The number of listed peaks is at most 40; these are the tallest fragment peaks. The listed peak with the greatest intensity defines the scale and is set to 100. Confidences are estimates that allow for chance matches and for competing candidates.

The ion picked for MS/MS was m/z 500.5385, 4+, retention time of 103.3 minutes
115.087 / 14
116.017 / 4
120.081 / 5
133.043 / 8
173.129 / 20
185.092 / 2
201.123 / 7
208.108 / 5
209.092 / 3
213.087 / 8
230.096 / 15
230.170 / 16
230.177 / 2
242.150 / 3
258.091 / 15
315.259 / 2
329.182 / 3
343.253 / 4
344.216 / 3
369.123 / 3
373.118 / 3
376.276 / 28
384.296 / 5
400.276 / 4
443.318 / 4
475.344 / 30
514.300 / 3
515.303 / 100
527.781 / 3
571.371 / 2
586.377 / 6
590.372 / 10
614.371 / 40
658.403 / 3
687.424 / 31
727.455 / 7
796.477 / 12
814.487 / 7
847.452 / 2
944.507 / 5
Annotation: 133.043 = immonium C(cam), 173.129 = internal IS-CO, 185.092 = internal PD-CO, 201.123 = internal IS, 213.087 = internal PD, 230.096 = internal PC(+57.02)-CO, 230.170 = tag ion, 242.150 = internal IQ, 258.091 = internal PC(+57.02), 315.259 = a1, 329.182 = internal SIQ, 343.253 = b1, 344.216 = y4++, 373.118 = internal C(+57.02)PD, 376.276 = y1, 400.276 = b2, 475.344 = y2, 515.303 = b3, 527.781 = y7-H2O++, 586.377 = a4, 590.372 = y3, 614.371 = b4, 687.424 = y4, 727.455 = b5, 796.477 = b6-H2O, 814.487 = b6, 847.452 = y5, 944.507 = y6
Candidates: {"(+229.16)-LGDVISIQPC(+57.02)PDVK(+229.16)": 0.99}
Chemical formula: C83[13C]8H153N19[15N]2O26S | Theoretical neutral mass: 1998.1225 Da | Mass error: +1.2 ppm | Intensity explained: 88% | Protein: Transitional endoplasmic reticulum ATPase (VCP, P55072) | Residues: 96-109 | Taxon: Homo sapiens | Neutral mass: 1998.125 Da

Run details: The biological source of the sample is Homo sapiens. Sample conditions: run type: fraction series; material: cells; fraction: 5. Proteolysis was carried out with trypsin. The instrument was Q Exactive HF, and the fragmentation method was HCD.